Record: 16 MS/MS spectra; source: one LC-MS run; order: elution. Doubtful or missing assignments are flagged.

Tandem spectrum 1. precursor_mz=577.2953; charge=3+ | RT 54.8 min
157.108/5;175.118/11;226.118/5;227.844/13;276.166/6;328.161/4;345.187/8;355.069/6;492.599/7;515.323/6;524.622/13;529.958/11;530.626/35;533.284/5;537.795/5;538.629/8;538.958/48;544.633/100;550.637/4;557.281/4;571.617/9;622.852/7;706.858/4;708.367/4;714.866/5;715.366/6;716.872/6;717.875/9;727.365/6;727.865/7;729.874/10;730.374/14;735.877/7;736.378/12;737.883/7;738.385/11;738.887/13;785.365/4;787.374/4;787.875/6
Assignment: [TMTpro]-ARPQTSEGRS[Phospho]TR - 30%; [TMTpro]-ARPQTS[Phospho]EGRSTR - 5%
Precursor neutral mass: 1728.864 Da
Peaks accounted for (top candidate): 157.108 [y1-18], 175.118 [y1], 276.166 [y2], 345.187 [y3-98], 515.323 [b2-17], 537.795 [b7^2], 544.633 [precursor-98^3], 571.617 [precursor-17^3], 727.865 [b10^2]

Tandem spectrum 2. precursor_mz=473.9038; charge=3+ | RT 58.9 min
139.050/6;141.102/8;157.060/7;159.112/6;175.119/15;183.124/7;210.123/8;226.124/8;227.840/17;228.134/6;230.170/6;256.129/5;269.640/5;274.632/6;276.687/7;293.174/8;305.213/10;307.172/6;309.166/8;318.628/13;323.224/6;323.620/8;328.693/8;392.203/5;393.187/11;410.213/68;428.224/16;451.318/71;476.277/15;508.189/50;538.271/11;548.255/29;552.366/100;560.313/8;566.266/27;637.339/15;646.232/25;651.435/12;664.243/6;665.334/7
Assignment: no reliable match
Precursor neutral mass: 1418.690 Da

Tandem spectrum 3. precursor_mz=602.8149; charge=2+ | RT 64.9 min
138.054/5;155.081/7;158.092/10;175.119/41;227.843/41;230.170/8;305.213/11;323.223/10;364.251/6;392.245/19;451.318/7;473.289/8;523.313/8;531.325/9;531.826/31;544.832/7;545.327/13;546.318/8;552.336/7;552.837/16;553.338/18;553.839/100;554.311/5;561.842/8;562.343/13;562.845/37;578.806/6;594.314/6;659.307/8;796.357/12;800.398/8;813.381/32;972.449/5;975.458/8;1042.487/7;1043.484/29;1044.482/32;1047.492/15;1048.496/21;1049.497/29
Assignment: [TMTpro]-SPGPGSGGER - 55%
Precursor neutral mass: 1203.615 Da
Peaks accounted for: 158.092 [y1-17], 175.119 [y1], 305.213 [tag ion], 364.251 [a1], 392.245 [b1], 546.318 [b3], 659.307 [y7], 796.357 [y9-17], 813.381 [y9]

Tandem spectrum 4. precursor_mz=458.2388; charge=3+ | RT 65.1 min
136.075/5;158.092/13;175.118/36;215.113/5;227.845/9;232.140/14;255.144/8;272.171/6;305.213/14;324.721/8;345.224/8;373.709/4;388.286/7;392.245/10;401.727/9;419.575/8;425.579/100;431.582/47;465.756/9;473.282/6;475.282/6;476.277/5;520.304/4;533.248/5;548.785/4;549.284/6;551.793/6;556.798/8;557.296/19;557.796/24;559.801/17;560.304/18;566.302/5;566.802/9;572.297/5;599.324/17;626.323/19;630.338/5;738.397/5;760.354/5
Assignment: [TMTpro]-SQRGS[Phospho]QIGR - 98%
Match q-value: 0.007 | Protein's organism: Homo sapiens | Precursor neutral mass: 1371.695 Da | Order not shown by the fragments: R3-S5
Peaks accounted for: 158.092 [y1-17], 175.118 [y1], 215.113 [y2-17], 232.140 [y2], 305.213 [tag ion], 345.224 [y3], 392.245 [b1], 401.727 [b5-98^2], 425.579 [precursor-98^3], 465.756 [b6-98^2], 473.282 [y4], 520.304 [b2], 599.324 [y6-98]

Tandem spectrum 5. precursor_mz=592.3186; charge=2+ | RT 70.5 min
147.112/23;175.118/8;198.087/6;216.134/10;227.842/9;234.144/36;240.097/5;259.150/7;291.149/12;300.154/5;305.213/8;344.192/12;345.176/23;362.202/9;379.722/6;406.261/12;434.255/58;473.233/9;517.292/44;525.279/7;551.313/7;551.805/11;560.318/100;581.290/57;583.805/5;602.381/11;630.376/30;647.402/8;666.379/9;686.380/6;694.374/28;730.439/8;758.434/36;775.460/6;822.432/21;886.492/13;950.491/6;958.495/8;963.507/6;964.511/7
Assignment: [TMTpro]-EM[Oxidation]LDTVR - 35%
Precursor neutral mass: 1182.623 Da
Peaks accounted for: 175.118 [y1], 305.213 [tag ion], 406.261 [a1], 434.255 [b1], 473.233 [y4-17], 517.292 [b2-64], 560.318 [precursor-64^2], 581.290 [b2], 583.805 [precursor-17^2], 630.376 [b3-64], 666.379 [a3], 686.380 [y6-64], 694.374 [b3]

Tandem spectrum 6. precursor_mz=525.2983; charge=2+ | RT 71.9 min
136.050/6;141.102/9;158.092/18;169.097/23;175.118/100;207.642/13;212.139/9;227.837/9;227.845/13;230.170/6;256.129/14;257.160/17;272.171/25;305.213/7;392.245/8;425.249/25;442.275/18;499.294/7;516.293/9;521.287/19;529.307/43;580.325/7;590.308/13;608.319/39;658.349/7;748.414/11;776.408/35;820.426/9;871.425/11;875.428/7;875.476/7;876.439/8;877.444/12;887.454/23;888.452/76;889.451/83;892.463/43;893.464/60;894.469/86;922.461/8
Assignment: [TMTpro]-SESPAVR - 85%
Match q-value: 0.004 | Protein's organism: Homo sapiens | Precursor neutral mass: 1048.582 Da | Order not shown by the fragments: P4-A5
Peaks accounted for: 158.092 [y1-17], 175.118 [y1], 256.129 [internal SPA], 257.160 [y2-17], 305.213 [tag ion], 392.245 [b1], 425.249 [y4-17], 442.275 [y4], 516.293 [precursor-18^2], 521.287 [b2], 529.307 [y5], 580.325 [a3], 590.308 [b3-18], 608.319 [b3], 658.349 [y6], 748.414 [a5], 776.408 [b5], 875.476 [b6]

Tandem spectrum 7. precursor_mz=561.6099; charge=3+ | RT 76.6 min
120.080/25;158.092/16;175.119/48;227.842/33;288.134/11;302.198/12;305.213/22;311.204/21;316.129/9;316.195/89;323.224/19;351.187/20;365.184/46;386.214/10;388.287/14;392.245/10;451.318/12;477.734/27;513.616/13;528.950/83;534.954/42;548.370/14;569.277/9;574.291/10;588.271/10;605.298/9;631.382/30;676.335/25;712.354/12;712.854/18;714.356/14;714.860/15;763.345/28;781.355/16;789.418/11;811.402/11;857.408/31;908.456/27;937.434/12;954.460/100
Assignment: unassigned
Precursor neutral mass: 1681.808 Da

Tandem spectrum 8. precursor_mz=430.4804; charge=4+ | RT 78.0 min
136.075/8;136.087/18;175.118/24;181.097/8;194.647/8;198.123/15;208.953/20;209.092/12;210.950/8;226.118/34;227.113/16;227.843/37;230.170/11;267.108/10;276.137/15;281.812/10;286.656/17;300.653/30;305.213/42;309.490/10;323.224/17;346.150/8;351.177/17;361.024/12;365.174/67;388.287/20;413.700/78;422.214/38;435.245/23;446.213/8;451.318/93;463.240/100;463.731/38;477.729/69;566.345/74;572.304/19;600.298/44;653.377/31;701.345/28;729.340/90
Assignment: unassigned
Precursor neutral mass: 1717.892 Da

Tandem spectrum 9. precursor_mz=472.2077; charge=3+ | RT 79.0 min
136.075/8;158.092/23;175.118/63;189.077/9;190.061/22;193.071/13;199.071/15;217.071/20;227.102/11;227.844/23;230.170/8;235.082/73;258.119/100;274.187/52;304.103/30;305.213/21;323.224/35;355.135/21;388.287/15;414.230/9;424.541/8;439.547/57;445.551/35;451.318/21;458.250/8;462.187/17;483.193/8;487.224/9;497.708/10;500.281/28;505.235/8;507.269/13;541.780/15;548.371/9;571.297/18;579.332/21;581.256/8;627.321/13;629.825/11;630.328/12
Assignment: no reliable match
Precursor neutral mass: 1413.601 Da

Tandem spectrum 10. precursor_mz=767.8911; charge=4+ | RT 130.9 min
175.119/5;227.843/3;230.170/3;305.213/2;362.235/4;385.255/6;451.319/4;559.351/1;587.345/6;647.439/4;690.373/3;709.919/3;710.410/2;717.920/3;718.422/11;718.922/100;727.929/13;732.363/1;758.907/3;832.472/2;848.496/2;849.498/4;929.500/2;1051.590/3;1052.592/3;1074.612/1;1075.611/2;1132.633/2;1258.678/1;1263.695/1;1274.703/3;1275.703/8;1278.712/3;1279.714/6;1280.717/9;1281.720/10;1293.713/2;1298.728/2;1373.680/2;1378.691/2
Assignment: [TMTpro]-TQSS[Phospho]PAAPGGM[Oxidation]K[TMTpro]S[Phospho]PPDQPVK[TMTpro] - 45%; [TMTpro]-TQS[Phospho]SPAAPGGM[Oxidation]K[TMTpro]S[Phospho]PPDQPVK[TMTpro] - 10%
Precursor neutral mass: 3067.535 Da
Peaks accounted for (top candidate): 305.213 [tag ion], 451.319 [y1], 647.439 [y3], 690.373 [b4-98], 929.500 [b7-98]

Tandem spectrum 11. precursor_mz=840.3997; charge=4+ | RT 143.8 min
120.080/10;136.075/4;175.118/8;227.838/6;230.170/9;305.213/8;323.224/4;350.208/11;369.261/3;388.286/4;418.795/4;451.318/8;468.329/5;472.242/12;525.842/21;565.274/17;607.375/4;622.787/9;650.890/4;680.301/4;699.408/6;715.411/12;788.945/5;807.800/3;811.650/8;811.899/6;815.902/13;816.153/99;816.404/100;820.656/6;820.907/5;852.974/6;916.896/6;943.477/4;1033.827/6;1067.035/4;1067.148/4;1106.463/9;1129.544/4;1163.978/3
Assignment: no reliable match
Precursor neutral mass: 3357.570 Da

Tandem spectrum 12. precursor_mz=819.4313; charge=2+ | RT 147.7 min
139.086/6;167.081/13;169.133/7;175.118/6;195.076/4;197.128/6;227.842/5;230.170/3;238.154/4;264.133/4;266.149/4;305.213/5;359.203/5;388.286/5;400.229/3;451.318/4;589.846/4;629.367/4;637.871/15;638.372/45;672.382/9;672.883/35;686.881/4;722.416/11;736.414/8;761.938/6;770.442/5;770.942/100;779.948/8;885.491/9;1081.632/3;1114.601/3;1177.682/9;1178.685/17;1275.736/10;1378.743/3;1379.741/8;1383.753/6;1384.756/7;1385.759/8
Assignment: unknown
Precursor neutral mass: 1636.848 Da

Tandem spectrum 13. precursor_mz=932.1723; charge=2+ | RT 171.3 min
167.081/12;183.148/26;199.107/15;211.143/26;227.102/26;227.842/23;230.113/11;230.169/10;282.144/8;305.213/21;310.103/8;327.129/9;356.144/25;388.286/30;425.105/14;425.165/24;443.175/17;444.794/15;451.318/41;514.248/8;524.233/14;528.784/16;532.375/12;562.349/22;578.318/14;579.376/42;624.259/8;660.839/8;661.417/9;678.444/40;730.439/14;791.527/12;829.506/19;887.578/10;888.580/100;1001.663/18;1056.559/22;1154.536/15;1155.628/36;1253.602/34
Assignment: no confident match
Precursor neutral mass: 1862.330 Da

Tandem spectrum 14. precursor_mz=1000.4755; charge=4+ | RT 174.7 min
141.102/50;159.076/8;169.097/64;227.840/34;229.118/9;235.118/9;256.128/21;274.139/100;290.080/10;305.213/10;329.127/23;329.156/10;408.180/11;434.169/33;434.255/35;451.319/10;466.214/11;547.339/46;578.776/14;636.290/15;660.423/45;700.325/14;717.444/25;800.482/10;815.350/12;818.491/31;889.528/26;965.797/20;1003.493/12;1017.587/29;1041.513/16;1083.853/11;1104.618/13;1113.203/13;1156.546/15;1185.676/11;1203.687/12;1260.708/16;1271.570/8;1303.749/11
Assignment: [TMTpro]-VES[Phospho]DLLDQEEMVDK[TMTpro]PDIGS[Phospho]YERHQIER - 40%; [TMTpro]-VES[Phospho]DLLDQEEMVDK[TMTpro]PDIGSY[Phospho]ERHQIER - 10%
Precursor neutral mass: 3997.873 Da
Peaks accounted for (top candidate): 305.213 [tag ion], 700.325 [b3], 815.350 [b4], 1041.513 [b6], 1156.546 [b7]

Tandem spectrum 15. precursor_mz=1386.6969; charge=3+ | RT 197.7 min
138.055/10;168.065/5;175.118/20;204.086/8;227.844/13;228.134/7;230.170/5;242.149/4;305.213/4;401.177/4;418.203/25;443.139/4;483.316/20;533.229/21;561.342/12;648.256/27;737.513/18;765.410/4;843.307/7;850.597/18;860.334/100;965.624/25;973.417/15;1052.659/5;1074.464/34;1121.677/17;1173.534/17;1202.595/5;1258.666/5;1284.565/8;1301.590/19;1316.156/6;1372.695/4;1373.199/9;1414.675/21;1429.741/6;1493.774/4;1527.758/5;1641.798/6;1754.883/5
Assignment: not identified
Precursor neutral mass: 4157.069 Da

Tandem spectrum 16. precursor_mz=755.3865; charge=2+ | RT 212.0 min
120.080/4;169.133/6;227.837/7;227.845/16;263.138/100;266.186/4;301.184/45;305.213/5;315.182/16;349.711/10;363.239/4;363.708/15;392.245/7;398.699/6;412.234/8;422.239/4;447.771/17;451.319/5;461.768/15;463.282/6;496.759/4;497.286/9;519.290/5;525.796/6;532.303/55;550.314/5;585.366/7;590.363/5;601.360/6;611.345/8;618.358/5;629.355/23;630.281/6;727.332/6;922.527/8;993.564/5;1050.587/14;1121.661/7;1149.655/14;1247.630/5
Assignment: no reliable match
Precursor neutral mass: 1508.758 Da

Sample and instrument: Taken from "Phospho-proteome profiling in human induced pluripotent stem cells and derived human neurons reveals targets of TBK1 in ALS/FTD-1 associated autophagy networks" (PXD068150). Sample organism: Homo sapiens. The protease here was trypsin. MS/MS fragmentation: HCD.